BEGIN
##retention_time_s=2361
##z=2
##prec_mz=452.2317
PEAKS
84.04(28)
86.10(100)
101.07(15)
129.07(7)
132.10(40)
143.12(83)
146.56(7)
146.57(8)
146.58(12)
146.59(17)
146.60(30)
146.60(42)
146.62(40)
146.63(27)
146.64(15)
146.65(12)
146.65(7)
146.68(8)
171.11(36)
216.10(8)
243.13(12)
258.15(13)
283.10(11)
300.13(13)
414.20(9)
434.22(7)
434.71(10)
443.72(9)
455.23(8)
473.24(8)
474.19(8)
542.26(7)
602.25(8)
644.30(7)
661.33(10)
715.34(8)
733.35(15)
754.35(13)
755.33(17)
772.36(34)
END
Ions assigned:
imm L/I 86.10
a2 143.12
y1 132.10
b2 171.11
b8 772.36
imm Q-NH3 84.04
b8-NH3 755.33
imm Q 101.07
y7 733.35
b3 258.15
b8-H2O 754.35
internal-QNG 300.13
y2-NH3 243.13
precursor-NH3²⁺ 443.72
y4-NH3 414.20
internal-SQ 216.10
b5-H2O 455.23
y7-H2O 715.34
b5 473.24
b7 644.30
y5-NH3 542.26
Ranked matches:
1) GLSSQNGQL - high
Modified residues: none
Elemental formula: C36H62N12O15
Bonds covered: 5 of 8
Protein's organism: Homo sapiens
Order not shown by the fragments: G1-L2, S4-Q5, N6-G7

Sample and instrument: Sample from Homo sapiens. Recorded for this sample: run type: fraction series; strain: SK-N-MC expressing HLA-A*02:01; material: cells; health: Ewing sarcoma; treatment: untreated; extract: HLA class I peptides (bb7.2 immunoprecipitation); fraction: 1. No protease digestion was performed before the peptides were measured. MS used: Orbitrap Fusion.